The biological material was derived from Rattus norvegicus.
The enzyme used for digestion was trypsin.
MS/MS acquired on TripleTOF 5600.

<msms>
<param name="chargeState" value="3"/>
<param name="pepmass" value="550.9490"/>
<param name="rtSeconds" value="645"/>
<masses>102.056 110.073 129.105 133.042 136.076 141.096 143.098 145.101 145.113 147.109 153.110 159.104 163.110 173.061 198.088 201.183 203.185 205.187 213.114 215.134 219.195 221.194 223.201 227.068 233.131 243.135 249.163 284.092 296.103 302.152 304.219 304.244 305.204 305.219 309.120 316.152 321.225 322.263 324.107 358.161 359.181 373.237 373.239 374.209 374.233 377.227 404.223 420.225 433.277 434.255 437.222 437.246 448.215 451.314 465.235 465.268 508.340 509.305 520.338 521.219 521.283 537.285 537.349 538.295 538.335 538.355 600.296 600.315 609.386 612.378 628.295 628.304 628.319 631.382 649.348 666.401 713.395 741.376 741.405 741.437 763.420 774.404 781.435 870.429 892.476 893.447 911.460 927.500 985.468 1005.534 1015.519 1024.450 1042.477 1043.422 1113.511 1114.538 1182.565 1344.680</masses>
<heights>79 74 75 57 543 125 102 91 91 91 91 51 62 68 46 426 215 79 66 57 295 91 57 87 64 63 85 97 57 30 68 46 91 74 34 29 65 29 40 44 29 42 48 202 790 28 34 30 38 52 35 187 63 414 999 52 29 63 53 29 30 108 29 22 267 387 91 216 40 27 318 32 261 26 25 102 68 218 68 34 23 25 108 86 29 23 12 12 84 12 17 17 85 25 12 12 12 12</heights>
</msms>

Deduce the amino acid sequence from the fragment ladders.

The neutral mass of the precursor (m/z 550.9490, 3+) is 1649.825 Da.

y ladder (C-terminus first), start = water + proton (19.018):
y1 451.314: +432.296 = K(+304.21)
y2 538.355: +87.041 = S
y3 609.386: +71.031 = A
y4 666.401: +57.015 = G
y5 781.435: +115.034 = D
MH+ - last y ion: 869.40 = a stretch of undetermined residues

We read the b series from the N-terminus, starting from a proton (1.007):
b1 465.235: +464.228 = C(+57.02) with the terminal +304.21
b2 628.304: +163.069 = Y
b3 741.405: +113.101 = L/I
b4 870.429: +129.024 = E
b5 985.468: +115.039 = D
b6 1042.477: +57.009 = G
b7 1113.511: +71.034 = A
Gap from the last b ion to MH+ - H2O: 519.31 = a stretch of undetermined residues

The assignment is [iTRAQ8plex]-C[Carbamidomethyl]YLEDGASK[iTRAQ8plex], and calculation gives its mass as 1649.854 Da. The masses do not tell L from I, so that choice is not read from the ladders.

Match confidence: 0.99
Interpreted peaks: 451.314 y1 +K[iTRAQ8plex] | 538.355 y2 +S | 609.386 y3 +A | 666.401 y4 +G | 781.435 y5 +D | 465.235 b1 +[iTRAQ8plex]-C[Carbamidomethyl] | 628.304 b2 +Y | 741.405 b3 +L | 870.429 b4 +E | 985.468 b5 +D | 1042.477 b6 +G | 1113.511 b7 +A | 520.338 y2-H2O | 763.420 y5-H2O | 892.476 y6-H2O | 893.447 y6-NH3 | 1005.534 y7-H2O | 437.246 a1 | 600.315 a2 | 713.395 a3 | 358.161 int LED | 521.219 int YLED | 102.056 Imm-E | 133.042 Imm-C(cam) | 136.076 Imm-Y